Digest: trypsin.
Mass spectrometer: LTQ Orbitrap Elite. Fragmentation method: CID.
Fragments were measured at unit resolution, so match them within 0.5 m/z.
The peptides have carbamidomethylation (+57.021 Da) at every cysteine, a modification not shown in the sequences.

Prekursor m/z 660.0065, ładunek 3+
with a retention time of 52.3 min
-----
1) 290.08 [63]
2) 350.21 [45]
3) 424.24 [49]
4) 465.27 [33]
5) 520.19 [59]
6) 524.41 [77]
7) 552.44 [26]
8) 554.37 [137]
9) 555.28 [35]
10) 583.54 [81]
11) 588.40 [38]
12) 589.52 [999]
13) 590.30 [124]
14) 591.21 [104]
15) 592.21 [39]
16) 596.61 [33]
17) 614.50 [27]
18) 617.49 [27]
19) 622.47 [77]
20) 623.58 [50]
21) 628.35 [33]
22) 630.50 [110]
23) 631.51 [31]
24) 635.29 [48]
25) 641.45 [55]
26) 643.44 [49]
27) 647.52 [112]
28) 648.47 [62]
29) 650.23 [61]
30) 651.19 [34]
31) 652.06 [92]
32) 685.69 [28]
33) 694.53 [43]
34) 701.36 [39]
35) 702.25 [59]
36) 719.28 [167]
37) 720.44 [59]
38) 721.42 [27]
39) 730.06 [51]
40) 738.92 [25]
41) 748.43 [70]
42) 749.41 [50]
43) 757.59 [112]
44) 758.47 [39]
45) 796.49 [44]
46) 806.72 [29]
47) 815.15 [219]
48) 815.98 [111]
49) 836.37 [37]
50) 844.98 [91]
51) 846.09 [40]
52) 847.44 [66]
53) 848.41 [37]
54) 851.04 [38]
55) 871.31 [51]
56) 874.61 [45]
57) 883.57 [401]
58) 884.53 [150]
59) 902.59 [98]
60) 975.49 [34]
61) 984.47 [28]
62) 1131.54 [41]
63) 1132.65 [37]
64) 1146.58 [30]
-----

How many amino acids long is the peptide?
Peptide length = 16 residues.

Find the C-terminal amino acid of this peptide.
Arginine (R).

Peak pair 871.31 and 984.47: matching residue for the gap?
The peaks are 113.16 apart, matching leucine or isoleucine (L/I) with residue mass 113.08.

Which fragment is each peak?
y2	290.08
y4	520.19
y6	719.28
y7	847.44
y9(2+)	554.37
y12(2+)	757.59
y13(2+)	815.15
y14(2+)	883.57
y14(3+)	589.52
b3	350.21
b4	465.27
b5	628.35
b7	871.31
b8	984.47
b9	1131.54
b10(2+)	630.50
b11(2+)	694.53
b12(2+)	730.06
b14(2+)	844.98
b15(2+)	902.59
y6-H2O	701.36
y6+i	720.44
y7+i	848.41
b9+i	1132.65

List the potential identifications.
{"IVHDYKDIFKQATEDR": 0.99}

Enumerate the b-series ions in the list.
b3, b4, b5, b7, b8, b9, b10, b11, b12, b14 and b15.

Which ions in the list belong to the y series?
y2, y4, y6, y7, y9, y12, y13 and y14.

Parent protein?
Histone acetyltransferase p300 (EP300, Q09472), residues 1479 to 1494.

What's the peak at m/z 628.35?
The identity of the m/z 628.35 peak is b5: the first 5 residues (IVHDY), charge 1+.